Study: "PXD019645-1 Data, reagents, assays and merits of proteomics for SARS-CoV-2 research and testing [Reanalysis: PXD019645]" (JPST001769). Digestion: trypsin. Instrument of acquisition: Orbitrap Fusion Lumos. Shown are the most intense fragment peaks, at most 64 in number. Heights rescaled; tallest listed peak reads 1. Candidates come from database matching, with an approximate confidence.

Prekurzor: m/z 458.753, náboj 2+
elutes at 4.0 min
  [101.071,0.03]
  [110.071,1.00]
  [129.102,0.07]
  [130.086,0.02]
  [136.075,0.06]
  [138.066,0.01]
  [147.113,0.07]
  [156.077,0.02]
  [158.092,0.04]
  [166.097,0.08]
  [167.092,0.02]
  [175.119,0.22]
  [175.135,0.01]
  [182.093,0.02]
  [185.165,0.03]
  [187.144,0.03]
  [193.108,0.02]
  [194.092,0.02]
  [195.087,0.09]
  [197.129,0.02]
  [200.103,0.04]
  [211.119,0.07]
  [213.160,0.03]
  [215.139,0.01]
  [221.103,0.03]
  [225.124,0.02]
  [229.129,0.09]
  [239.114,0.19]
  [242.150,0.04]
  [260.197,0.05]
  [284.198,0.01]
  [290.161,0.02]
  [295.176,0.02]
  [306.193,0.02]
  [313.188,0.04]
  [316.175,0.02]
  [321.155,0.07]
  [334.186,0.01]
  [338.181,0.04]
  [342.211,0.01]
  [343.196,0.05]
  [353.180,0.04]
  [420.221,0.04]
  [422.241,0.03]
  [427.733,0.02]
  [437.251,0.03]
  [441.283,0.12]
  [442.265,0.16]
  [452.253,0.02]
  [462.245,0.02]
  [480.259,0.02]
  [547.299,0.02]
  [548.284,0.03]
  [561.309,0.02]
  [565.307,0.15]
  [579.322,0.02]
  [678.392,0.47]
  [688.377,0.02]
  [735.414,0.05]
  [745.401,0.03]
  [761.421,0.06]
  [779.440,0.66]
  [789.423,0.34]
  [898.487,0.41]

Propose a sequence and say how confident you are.
HTIQVYR [0.99]

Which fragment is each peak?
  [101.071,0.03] [immonium Q]
  [110.071,1.00] [immonium H]
  [129.102,0.07] [n/a]
  [130.086,0.02] [n/a]
  [136.075,0.06] [immonium Y]
  [138.066,0.01] [n/a]
  [147.113,0.07] [n/a]
  [156.077,0.02] [n/a]
  [158.092,0.04] [y1-NH3]
  [166.097,0.08] [n/a]
  [167.092,0.02] [n/a]
  [175.119,0.22] [y1]
  [175.135,0.01] [n/a]
  [182.093,0.02] [n/a]
  [185.165,0.03] [n/a]
  [187.144,0.03] [internal TI-CO]
  [193.108,0.02] [n/a]
  [194.092,0.02] [n/a]
  [195.087,0.09] [n/a]
  [197.129,0.02] [internal TI-H2O]
  [200.103,0.04] [n/a]
  [211.119,0.07] [a2]
  [213.160,0.03] [n/a]
  [215.139,0.01] [internal TI]
  [221.103,0.03] [b2-H2O]
  [225.124,0.02] [n/a]
  [229.129,0.09] [n/a]
  [239.114,0.19] [b2]
  [242.150,0.04] [internal IQ]
  [260.197,0.05] [n/a]
  [284.198,0.01] [n/a]
  [290.161,0.02] [n/a]
  [295.176,0.02] [n/a]
  [306.193,0.02] [n/a]
  [313.188,0.04] [n/a]
  [316.175,0.02] [n/a]
  [321.155,0.07] [y2-NH3]
  [334.186,0.01] [b3-H2O]
  [338.181,0.04] [y2]
  [342.211,0.01] [n/a]
  [343.196,0.05] [internal TIQ]
  [353.180,0.04] [n/a]
  [420.221,0.04] [y3-NH3]
  [422.241,0.03] [n/a]
  [427.733,0.02] [n/a]
  [437.251,0.03] [y3]
  [441.283,0.12] [n/a]
  [442.265,0.16] [internal TIQV]
  [452.253,0.02] [n/a]
  [462.245,0.02] [b4-H2O]
  [480.259,0.02] [b4]
  [547.299,0.02] [y4-H2O]
  [548.284,0.03] [y4-NH3]
  [561.309,0.02] [b5-H2O]
  [565.307,0.15] [y4]
  [579.322,0.02] [b5]
  [678.392,0.47] [y5]
  [688.377,0.02] [n/a]
  [735.414,0.05] [n/a]
  [745.401,0.03] [n/a]
  [761.421,0.06] [n/a]
  [779.440,0.66] [y6]
  [789.423,0.34] [n/a]
  [898.487,0.41] [n/a]

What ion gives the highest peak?
The peak at m/z 110.071 belongs to immonium H, i.e. the immonium ion of histidine.